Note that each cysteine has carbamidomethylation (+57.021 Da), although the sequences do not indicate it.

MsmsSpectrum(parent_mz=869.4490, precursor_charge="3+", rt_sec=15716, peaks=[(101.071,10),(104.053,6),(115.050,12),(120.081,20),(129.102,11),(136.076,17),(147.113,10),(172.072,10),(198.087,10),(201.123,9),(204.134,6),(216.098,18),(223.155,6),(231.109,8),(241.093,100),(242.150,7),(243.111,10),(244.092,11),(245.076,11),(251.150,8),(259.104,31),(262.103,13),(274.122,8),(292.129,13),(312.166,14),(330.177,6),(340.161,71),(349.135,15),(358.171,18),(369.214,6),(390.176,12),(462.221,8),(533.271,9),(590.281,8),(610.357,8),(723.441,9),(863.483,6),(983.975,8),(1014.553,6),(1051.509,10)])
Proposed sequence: [+43.0058]-AGSVPSLAAGLLFGSLAGLGAYQLSQD
Estimated confidence: 90%
Modifications: carbamylation on the N-terminus | Monoisotopic mass: 2605.3388 Da | Mass error: -5.2 ppm | Source protein: Transmembrane protein 14C (TMEM14C, Q9P0S9) | Location: 32-58 | Measured neutral mass: 2605.325 Da
Ion assignments:
* 101.07 = Imm-Q
* 115.05 = b1+
* 120.08 = Imm-F
* 136.08 = Imm-Y
* 172.07 = b2+
* 198.09 = internal SQ-H2O
* 201.12 = internal SL
* 216.10 = internal SQ
* 231.11 = a3+
* 241.09 = b3-H2O+
* 242.15 = internal QL
* 244.09 = y2-H2O+
* 245.08 = y2-NH3+
* 259.10 = b3+
* 262.10 = y2+
* 292.13 = internal YQ
* 330.18 = a4+
* 340.16 = b4-H2O+
* 349.14 = y3+
* 358.17 = b4+
* 369.21 = internal PSLA
* 462.22 = y4+
* 590.28 = y5+
* 1051.51 = y10+

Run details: Material from Homo sapiens was analysed. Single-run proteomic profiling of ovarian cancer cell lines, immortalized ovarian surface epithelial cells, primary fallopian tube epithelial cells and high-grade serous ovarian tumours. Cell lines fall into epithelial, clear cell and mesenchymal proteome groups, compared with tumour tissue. Recorded for this sample: material: cell line; strain: 59M. Fragmentation = HCD.